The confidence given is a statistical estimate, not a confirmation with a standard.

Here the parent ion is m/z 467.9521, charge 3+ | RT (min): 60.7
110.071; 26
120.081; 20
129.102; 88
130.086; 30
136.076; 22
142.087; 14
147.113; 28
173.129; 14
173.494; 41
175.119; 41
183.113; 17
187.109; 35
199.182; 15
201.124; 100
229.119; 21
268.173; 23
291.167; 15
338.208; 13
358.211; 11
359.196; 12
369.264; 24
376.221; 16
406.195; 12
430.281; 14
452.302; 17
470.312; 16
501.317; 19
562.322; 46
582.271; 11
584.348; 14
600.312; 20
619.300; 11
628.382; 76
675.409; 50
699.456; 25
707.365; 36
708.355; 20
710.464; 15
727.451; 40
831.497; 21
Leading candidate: RLVTTGVLK(cm)QTK
ID confidence: leaning
Runners-up: none close
Fragment ions: {"y1-H2O+": 129.102, "y1-NH3+": 130.086, "y1+": 147.113, "y5++": 338.208, "y3-H2O+": 358.211, "y3-NH3+": 359.196, "b3+": 369.264, "y3+": 376.221, "b4-H2O+": 452.302, "b4+": 470.312, "y4+": 562.322, "b6+": 628.382, "y5+": 675.409, "a7+": 699.456, "b7+": 727.451, "y7+": 831.497}

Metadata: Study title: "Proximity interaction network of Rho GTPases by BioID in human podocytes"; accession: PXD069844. In terms of species, the sample is from Homo sapiens. Sample conditions: material: immortalized podocytes, streptavidin pulldown; treatment: BioID bait Rac1; genotype: wild type. Proteins were cut into peptides with trypsin. Recorded on Orbitrap Fusion.